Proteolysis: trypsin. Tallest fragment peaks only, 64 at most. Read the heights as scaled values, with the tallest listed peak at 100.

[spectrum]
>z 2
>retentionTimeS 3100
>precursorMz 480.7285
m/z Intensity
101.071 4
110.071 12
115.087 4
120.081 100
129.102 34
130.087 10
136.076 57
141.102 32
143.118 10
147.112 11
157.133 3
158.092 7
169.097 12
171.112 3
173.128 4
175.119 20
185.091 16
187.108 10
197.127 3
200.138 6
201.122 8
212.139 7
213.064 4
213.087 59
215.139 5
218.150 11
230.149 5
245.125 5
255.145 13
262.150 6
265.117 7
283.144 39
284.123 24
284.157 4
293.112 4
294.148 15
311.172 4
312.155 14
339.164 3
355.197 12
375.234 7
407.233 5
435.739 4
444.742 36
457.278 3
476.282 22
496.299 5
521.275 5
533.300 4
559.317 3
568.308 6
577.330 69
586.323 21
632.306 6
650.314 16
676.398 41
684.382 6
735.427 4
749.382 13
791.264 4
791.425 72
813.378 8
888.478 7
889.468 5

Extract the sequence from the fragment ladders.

The precursor has m/z 480.7285 and charge 2+, which gives a neutral mass of 959.442 Da.

y series | from C-terminus | start H2O + H+ (19.018):
y1 147.112: +128.094 = K
y2 294.148: +147.036 = M(+15.99)
y3 407.233: +113.085 = L/I
y4 521.275: +114.042 = N
y5 650.314: +129.039 = E
y6 813.378: +163.064 = Y
Last y ion to MH+: 147.07 = F

Matched peptide: FYENIM(+15.99)K. Calculated mass: 959.442 Da. The steps do not tell L from I, so the letters chosen there are not shown by the ladders.

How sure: 0.99
Ion assignments: 120.081 Imm-F; 136.076 Imm-Y; 283.144 a2; 129.102 y1-H2O; 586.323 y5-CH4SO; 650.314 y5; 294.148 y2; 749.382 y6-CH4SO; 147.112 y1; 130.087 y1-NH3; 813.378 y6; 632.306 y5-H2O; 230.149 y2-CH4SO; 521.275 y4; 407.233 y3; 457.278 y4-CH4SO
Probable second peptide in the scan: APDVTTLSR [z=2] - 169.097 b2; 175.119 y1; 262.150 y2; 284.123 b3; 375.234 y3; 476.282 y4; 577.330 y5; 676.398 y6; 791.425 y7; 888.478 y8